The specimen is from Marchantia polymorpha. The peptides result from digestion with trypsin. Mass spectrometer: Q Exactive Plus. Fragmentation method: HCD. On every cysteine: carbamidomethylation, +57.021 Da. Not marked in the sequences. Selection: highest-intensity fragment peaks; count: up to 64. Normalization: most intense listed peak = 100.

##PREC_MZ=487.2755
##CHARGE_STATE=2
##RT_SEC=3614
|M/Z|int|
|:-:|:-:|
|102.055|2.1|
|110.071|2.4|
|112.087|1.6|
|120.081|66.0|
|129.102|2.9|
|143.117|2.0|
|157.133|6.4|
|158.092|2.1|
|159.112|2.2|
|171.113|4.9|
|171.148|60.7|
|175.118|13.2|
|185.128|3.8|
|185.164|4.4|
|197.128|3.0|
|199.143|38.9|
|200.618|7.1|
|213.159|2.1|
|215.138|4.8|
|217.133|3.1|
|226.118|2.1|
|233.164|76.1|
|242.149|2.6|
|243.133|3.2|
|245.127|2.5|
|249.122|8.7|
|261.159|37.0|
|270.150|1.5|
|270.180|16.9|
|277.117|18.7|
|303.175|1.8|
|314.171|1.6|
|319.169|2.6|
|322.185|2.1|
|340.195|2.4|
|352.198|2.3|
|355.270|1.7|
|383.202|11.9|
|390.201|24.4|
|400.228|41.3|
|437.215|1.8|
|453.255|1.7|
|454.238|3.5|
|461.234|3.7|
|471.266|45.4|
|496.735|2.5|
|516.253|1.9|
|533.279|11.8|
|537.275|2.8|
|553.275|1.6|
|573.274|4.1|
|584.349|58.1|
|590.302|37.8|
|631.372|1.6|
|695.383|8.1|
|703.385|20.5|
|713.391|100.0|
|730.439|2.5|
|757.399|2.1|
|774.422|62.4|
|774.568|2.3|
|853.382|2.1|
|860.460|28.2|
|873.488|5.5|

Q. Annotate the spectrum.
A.
102.06 → imm(E)
112.09 → imm(R-NH3)
120.08 → imm(F)
157.13 → IA-CO internal
158.09 → y1-NH3
175.12 → y1
185.13 → IA internal
200.62 → y4²⁺
215.14 → EI-CO internal
226.12 → APG internal
233.16 → a2
243.13 → EI internal
249.12 → FE-CO internal
261.16 → b2
277.12 → FE internal
303.18 → y3
314.17 → EIA internal
383.20 → y4-NH3
390.20 → b3
400.23 → y4
454.24 → y5-NH3
461.23 → FEIA internal
471.27 → y5
584.35 → y6
695.38 → y7-H2O
713.39 → y7
860.46 → y8

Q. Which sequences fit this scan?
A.
1. IFEIAPGAR | 99%